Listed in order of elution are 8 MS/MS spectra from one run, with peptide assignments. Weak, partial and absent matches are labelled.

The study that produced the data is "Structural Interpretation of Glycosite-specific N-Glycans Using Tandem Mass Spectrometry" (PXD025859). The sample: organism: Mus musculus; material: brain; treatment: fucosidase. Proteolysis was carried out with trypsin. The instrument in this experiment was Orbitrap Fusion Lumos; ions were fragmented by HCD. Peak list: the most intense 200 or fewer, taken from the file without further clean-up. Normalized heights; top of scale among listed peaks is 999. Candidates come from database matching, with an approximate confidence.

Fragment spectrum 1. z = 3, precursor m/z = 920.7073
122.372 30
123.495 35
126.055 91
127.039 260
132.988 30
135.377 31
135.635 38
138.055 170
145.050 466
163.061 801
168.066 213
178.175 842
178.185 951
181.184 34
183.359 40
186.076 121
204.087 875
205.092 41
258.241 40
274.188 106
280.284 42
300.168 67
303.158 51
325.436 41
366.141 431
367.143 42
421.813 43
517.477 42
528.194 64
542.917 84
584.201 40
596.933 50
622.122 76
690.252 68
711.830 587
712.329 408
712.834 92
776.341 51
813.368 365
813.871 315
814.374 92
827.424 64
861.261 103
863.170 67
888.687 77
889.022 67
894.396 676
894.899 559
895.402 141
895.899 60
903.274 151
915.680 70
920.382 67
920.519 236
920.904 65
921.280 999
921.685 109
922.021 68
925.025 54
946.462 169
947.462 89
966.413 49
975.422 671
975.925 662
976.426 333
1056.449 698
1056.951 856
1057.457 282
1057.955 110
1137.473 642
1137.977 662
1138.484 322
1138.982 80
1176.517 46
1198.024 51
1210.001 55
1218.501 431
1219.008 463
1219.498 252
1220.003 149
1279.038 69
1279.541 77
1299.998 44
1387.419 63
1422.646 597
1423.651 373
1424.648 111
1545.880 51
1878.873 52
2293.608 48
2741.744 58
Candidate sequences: unknown

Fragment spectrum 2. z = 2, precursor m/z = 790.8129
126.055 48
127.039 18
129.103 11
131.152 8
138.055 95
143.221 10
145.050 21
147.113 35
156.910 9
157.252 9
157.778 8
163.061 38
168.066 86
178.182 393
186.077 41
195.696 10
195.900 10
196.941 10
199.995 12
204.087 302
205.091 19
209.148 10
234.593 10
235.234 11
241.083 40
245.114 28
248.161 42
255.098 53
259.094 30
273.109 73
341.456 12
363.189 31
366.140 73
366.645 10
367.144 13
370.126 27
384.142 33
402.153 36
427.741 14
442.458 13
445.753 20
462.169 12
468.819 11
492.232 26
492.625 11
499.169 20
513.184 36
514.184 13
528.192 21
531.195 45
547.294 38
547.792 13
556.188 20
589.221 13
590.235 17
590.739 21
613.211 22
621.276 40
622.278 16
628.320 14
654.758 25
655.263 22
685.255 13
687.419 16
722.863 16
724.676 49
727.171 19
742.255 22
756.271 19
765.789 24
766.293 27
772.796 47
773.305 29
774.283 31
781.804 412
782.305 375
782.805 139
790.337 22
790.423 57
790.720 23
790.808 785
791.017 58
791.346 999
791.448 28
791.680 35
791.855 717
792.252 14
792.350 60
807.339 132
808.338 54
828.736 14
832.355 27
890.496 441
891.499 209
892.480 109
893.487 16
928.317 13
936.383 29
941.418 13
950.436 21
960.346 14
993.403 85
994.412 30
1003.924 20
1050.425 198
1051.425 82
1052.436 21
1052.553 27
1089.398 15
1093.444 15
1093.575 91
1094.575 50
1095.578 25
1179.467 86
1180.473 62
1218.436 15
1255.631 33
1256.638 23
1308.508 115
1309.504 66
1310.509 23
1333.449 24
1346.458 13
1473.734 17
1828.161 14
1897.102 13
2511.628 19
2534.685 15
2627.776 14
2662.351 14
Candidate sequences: {"E[Methyl]EEEGGEGEEEDTK": "55%", "EE[Methyl]EEGGEGEEEDTK": "35%"}
The doubt is over which residue is modified.
Species: Mus musculus
Annotated peaks (best match):
129.103 → y1-H2O
147.113 → y1
245.114 → a2
248.161 → y2
255.098 → b2-H2O
273.109 → b2
363.189 → y3
384.142 → b3-H2O
402.153 → b3
492.232 → y4
513.184 → b4-H2O
514.184 → b4-H2O isotope
531.195 → b4
590.235 → y11(2+)
590.739 → y11(2+) isotope
621.276 → y5
622.278 → y5 isotope
654.758 → y12(2+)
655.263 → y12(2+) isotope
756.271 → b7-H2O
774.283 → b7
781.804 → parent-H2O(2+)
782.305 → parent-H2O(2+) isotope
782.805 → parent-H2O(2+) 2nd isotope
790.808 → parent(2+)
807.339 → y7
808.338 → y7 isotope
936.383 → y8
960.346 → b9
993.403 → y9
994.412 → y9 isotope
1050.425 → y10
1051.425 → y10 isotope
1052.436 → y10 2nd isotope
1089.398 → b10
1179.467 → y11
1180.473 → y11 isotope
1218.436 → b11
1308.508 → y12
1309.504 → y12 isotope
1310.509 → y12 2nd isotope
1333.449 → b12

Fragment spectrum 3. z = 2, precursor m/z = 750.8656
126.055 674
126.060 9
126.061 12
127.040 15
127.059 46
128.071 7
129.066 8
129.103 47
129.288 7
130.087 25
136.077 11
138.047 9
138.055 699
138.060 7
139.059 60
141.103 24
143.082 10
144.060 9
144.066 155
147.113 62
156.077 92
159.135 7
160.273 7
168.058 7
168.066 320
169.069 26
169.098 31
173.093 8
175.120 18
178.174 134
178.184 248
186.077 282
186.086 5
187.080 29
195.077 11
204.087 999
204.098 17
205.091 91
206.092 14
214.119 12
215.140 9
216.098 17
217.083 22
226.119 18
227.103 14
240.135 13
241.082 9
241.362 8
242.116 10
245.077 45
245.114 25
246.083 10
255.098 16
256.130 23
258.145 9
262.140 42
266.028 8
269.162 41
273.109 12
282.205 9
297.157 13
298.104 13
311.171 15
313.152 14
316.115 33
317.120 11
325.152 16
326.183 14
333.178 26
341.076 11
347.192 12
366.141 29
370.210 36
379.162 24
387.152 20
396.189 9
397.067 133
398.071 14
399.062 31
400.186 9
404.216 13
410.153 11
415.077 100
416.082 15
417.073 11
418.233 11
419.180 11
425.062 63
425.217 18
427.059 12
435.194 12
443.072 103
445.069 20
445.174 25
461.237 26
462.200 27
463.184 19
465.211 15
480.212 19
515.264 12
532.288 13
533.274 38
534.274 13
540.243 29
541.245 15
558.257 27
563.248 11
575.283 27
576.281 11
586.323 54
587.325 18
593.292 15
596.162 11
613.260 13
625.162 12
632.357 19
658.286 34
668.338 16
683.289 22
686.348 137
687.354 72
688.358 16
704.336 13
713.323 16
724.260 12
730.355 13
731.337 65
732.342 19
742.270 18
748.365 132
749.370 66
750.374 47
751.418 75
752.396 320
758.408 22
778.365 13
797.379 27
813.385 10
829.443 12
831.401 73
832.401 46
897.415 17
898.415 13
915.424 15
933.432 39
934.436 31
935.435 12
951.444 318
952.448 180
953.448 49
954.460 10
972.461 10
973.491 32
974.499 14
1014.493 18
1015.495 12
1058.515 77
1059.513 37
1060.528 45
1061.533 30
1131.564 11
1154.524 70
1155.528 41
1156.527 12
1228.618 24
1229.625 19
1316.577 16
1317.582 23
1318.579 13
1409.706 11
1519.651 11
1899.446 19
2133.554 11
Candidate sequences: {"EE[Methyl]PASGSAATPAAAEK": "20%", "E[Methyl]EPASGSAATPAAAEK": "20%"}
The doubt is over which residue is modified.
Annotated peaks (best match):
129.103 → y1-H2O
130.087 → y1-NH3
147.113 → y1
245.114 → a2
255.098 → b2-H2O
258.145 → y2-H2O
273.109 → b2
347.192 → y3
418.233 → y4
586.323 → y6
587.325 → y6 isotope
686.348 → y15(2+)
758.408 → y8
829.443 → y9
915.424 → b10
973.491 → y11
974.499 → y11 isotope
1060.528 → y12
1061.533 → y12 isotope
1131.564 → y13
1154.524 → b13
1155.528 → b13 isotope
1156.527 → b13 2nd isotope
1228.618 → y14
1229.625 → y14 isotope

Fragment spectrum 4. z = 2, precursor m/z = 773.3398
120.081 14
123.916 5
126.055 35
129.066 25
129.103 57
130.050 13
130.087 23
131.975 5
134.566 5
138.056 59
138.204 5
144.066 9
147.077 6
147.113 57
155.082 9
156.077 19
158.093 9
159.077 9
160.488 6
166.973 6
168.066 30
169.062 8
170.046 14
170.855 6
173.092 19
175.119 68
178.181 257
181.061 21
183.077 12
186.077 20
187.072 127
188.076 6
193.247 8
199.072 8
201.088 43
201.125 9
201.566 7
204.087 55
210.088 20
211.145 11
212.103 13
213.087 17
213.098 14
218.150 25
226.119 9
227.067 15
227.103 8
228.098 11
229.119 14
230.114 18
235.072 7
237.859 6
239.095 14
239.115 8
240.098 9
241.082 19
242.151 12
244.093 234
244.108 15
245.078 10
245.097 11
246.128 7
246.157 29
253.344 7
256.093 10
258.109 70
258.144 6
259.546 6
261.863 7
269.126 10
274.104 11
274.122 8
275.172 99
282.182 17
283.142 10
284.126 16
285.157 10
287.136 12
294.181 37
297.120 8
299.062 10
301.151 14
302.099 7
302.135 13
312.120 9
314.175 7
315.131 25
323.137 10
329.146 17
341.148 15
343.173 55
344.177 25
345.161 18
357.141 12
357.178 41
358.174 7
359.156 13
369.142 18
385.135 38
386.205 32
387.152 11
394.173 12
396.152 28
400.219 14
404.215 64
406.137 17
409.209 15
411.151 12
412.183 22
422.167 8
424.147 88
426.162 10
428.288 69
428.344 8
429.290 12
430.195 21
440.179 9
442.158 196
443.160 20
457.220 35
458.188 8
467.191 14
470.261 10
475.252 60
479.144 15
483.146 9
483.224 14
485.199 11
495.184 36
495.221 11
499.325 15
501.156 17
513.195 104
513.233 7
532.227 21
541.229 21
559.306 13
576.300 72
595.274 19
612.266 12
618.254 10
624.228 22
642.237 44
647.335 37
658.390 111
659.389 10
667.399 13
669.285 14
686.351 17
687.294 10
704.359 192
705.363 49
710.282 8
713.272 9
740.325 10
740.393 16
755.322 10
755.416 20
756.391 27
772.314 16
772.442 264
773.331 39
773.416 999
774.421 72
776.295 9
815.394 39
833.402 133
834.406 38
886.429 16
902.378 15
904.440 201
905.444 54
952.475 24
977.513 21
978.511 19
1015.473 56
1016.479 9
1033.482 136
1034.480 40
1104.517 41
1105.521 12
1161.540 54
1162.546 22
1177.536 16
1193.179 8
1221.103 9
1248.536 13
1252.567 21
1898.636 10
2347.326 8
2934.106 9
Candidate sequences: {"ES[Dehydrated]GEGAEAEGATAEGAK": "45%", "E[Dehydrated]SGEGAEAEGATAEGAK": "35%", "ESGE[Dehydrated]GAEAEGATAEGAK": "5%"}
The doubt is over which residue is modified.
Species: Mus musculus
Annotated peaks (best match):
129.066 → internal-GA
129.103 → y1-H2O
130.087 → y1-NH3
147.113 → y1
155.082 → internal-AT-H2O
159.077 → internal-GE-CO
169.062 → internal-GE-H2O
173.092 → internal-AT
181.061 → b2-H2O
183.077 → internal-AE-H2O
187.072 → internal-GE
188.076 → internal-GE isotope
199.072 → b2
201.088 → internal-AE
201.125 → y2-NH3
212.103 → internal-GAT-H2O
218.150 → y2
228.098 → a3
230.114 → internal-GAT
240.098 → internal-EGA-H2O
244.093 → internal-GEG
245.097 → internal-GEG isotope
256.093 → b3
258.109 → internal-EGA
258.144 → y3-NH3
275.172 → y3
284.126 → internal-TAE-H2O
301.151 → internal-GATA
302.135 → internal-TAE
315.131 → internal-GEGA
329.146 → internal-GAEA
357.141 → a4
359.156 → internal-EGAT
385.135 → b4
386.205 → y4-H2O
387.152 → internal-EGAE
404.215 → y4
424.147 → b5-H2O
442.158 → b5
443.160 → b5 isotope
475.252 → y5
485.199 → a6
495.184 → b6-H2O
513.195 → b6
576.300 → y6
624.228 → b7-H2O
642.237 → b7
647.335 → y7
686.351 → y8-H2O
704.359 → y8
705.363 → y8 isotope
713.272 → b8
815.394 → y9-H2O
833.402 → y9
834.406 → y9 isotope
886.429 → y10-H2O
904.440 → y10
905.444 → y10 isotope
1015.473 → y11-H2O
1016.479 → y11-H2O isotope
1033.482 → y11
1034.480 → y11 isotope
1104.517 → y12
1105.521 → y12 isotope
1161.540 → y13
1162.546 → y13 isotope

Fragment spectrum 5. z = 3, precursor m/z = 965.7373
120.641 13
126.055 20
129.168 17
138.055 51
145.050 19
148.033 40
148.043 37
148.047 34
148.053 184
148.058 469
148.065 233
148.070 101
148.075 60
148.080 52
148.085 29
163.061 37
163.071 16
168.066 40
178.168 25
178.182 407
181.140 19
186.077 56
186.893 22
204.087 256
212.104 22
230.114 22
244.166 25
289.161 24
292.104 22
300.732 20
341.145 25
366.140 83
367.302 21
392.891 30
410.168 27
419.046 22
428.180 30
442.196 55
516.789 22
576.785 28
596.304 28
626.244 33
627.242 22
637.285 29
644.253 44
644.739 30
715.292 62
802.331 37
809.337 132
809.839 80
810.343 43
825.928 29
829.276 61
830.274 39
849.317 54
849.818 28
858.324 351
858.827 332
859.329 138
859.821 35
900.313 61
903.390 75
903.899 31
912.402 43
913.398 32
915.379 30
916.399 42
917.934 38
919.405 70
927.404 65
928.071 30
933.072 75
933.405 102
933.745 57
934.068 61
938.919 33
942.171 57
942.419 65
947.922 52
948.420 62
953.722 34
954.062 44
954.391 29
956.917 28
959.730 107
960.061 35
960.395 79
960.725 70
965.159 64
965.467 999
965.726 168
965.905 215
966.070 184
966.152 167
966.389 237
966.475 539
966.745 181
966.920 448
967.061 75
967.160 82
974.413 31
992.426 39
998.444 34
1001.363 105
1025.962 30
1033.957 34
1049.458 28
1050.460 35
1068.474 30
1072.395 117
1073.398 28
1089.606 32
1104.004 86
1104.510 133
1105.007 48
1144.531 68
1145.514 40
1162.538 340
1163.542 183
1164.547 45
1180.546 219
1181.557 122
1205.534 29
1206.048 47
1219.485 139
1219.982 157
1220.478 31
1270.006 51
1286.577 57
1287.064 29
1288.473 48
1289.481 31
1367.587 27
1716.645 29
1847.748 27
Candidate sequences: {"EPASSIHDETLPGGSESEATAS[Phospho]DEENR": "65%"}
Annotated peaks:
212.104 → internal-PGG
289.161 → y2
428.180 → internal-PGGSE
644.739 → y11(2+)
802.331 → y7-H3PO4
809.337 → y16-H3PO4(2+)
809.839 → y16-H3PO4(2+) isotope
810.343 → y16-H3PO4(2+) 2nd isotope
829.276 → y6
830.274 → y6 isotope
849.317 → y16-H2O(2+)
849.818 → y16-H2O(2+) isotope
858.324 → y16(2+)
858.827 → y16(2+) isotope
859.329 → y16(2+) 2nd isotope
900.313 → y7
903.390 → y8-H3PO4
912.402 → b18(2+)
916.399 → y18-H3PO4(2+)
933.072 → parent-H3PO4(3+)
933.405 → parent-H3PO4(3+) isotope
933.745 → parent-H3PO4(3+) 2nd isotope
938.919 → b19-H2O(2+)
947.922 → b19(2+)
948.420 → b19(2+) isotope
959.730 → parent-H2O(3+)
960.061 → parent-H2O(3+) isotope
960.395 → parent-H2O(3+) 2nd isotope
960.725 → parent-H2O(3+) 3rd isotope
974.413 → y9-H3PO4
998.444 → b20(2+)
1001.363 → y8
1033.957 → b21(2+)
1049.458 → b10-H2O
1050.460 → b10-H2O isotope
1068.474 → b22-H3PO4(2+)
1072.395 → y9
1073.398 → y9 isotope
1162.538 → b11-H2O
1163.542 → b11-H2O isotope
1164.547 → b11-H2O 2nd isotope
1180.546 → b11
1181.557 → b11 isotope
1288.473 → y11
1289.481 → y11 isotope

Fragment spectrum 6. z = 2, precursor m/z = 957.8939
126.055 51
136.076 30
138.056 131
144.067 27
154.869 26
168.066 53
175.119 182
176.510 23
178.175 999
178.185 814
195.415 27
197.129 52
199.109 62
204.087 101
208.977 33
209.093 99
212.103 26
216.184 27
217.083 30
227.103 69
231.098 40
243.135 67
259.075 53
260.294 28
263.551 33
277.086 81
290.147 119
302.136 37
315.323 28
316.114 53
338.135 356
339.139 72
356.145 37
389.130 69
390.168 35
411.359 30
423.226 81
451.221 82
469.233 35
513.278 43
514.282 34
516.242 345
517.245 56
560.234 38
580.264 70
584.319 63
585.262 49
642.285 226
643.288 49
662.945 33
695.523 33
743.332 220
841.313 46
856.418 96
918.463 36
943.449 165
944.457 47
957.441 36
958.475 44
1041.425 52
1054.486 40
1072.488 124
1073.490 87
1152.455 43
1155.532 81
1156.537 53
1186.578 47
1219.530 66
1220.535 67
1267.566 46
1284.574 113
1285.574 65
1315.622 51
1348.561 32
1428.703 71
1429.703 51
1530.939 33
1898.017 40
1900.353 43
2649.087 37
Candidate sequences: {"EPELEM[Oxidation]ESLTGS[Phospho]PEDR": "99%"}
Calculated monoisotopic mass: 1913.7602 Da
Precursor mass error: +6.8 ppm
Annotated peaks:
175.119 → y1
199.109 → a2
209.093 → b2-H2O
227.103 → b2
290.147 → y2
338.135 → b3-H2O
339.139 → b3-H2O isotope
356.145 → b3
390.168 → internal-LEM[Oxidation]
451.221 → b4-H2O
469.233 → b4
516.242 → y4
517.245 → y4 isotope
580.264 → b5-H2O
585.262 → y5-H3PO4
642.285 → y6-H3PO4
643.288 → y6-H3PO4 isotope
743.332 → y7-H3PO4
841.313 → y7
856.418 → y8-H3PO4
943.449 → y9-H3PO4
944.457 → y9-H3PO4 isotope
1041.425 → y9
1072.488 → y10-H3PO4
1073.490 → y10-H3PO4 isotope
1152.455 → y10-H2O
1219.530 → y11-H3PO4
1220.535 → y11-H3PO4 isotope
1348.561 → y12-H3PO4

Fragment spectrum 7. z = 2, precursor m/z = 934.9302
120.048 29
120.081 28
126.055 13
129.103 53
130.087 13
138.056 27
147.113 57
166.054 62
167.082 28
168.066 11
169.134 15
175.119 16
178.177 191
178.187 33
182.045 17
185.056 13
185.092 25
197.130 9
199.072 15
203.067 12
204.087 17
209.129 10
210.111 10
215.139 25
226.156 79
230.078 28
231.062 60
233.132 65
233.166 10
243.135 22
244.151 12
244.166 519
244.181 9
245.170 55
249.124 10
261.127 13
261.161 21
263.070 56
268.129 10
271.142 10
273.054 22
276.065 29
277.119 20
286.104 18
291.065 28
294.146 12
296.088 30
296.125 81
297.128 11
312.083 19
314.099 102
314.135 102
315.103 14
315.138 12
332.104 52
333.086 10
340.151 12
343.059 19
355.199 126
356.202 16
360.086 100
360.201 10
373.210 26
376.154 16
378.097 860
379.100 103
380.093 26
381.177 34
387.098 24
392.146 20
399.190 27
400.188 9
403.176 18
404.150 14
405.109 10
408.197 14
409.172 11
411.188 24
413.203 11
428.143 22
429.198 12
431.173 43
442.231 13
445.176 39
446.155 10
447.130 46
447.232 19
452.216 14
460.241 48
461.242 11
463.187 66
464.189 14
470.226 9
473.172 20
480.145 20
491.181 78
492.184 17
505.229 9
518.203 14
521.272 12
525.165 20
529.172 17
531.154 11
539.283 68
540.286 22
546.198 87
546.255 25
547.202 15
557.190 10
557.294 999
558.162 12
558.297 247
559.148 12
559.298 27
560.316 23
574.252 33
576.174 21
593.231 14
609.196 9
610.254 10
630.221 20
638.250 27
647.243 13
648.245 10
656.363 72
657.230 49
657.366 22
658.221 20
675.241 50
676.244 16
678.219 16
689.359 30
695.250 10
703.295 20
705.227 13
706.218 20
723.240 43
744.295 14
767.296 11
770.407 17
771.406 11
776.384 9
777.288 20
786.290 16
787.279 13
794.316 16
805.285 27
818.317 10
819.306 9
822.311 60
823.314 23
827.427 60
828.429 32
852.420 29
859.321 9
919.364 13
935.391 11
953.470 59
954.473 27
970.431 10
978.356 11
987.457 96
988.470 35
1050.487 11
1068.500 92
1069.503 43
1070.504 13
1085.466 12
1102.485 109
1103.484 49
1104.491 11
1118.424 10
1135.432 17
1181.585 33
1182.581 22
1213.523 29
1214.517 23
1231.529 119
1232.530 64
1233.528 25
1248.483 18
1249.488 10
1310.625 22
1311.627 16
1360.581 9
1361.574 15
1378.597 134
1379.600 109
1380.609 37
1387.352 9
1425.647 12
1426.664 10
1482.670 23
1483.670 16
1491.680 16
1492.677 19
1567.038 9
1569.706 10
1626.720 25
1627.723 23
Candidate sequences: {"IEGSGDQ[Deamidated]IDTYELSGGAR": "90%"}
Calculated monoisotopic mass: 1867.8436 Da
Precursor mass error: +1.2 ppm
Annotated peaks:
175.119 → y1
215.139 → a2
243.135 → b2
360.201 → y4
447.232 → y5
560.316 → y6
689.359 → y7
852.420 → y8
953.470 → y9
954.473 → y9 isotope
1050.487 → y10-H2O
1068.500 → y10
1069.503 → y10 isotope
1070.504 → y10 2nd isotope
1181.585 → y11
1182.581 → y11 isotope
1310.625 → y12
1311.627 → y12 isotope
1425.647 → y13
1482.670 → y14
1483.670 → y14 isotope
1569.706 → y15
1626.720 → y16
1627.723 → y16 isotope

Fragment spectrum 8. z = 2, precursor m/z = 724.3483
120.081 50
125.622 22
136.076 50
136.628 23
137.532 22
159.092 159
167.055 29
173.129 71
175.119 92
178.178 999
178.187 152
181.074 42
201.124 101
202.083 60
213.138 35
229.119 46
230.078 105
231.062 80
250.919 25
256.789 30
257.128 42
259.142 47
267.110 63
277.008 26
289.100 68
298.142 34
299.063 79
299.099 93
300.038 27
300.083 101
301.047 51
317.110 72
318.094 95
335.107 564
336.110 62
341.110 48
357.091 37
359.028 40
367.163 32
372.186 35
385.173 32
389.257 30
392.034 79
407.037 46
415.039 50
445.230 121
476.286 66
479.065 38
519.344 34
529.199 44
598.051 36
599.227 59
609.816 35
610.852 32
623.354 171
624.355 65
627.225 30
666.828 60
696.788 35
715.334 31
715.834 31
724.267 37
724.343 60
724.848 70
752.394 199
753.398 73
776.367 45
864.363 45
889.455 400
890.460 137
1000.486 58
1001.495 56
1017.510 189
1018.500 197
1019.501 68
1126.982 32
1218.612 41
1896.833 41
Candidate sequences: {"DNSIQ[Deamidated]HEFSLTR": "98%"}
Calculated monoisotopic mass: 1446.6739 Da
Precursor mass error: +5.6 ppm
Species: Mus musculus
Annotated peaks:
120.081 → imm F
175.119 → y1
202.083 → a2
230.078 → b2
259.142 → y2-NH3
299.099 → b3-H2O
300.083 → b3-NH3
317.110 → b3
389.257 → y3
445.230 → y7(2+)
476.286 → y4
609.816 → y10(2+)
623.354 → y5
624.355 → y5 isotope
666.828 → y11(2+)
715.334 → parent-H2O(2+)
715.834 → parent-H2O(2+) isotope
724.343 → parent(2+)
724.848 → parent(2+) isotope
752.394 → y6
753.398 → y6 isotope
889.455 → y7
890.460 → y7 isotope
1000.486 → y8-H2O
1001.495 → y8-H2O isotope
1018.500 → y8
1019.501 → y8 isotope
1218.612 → y10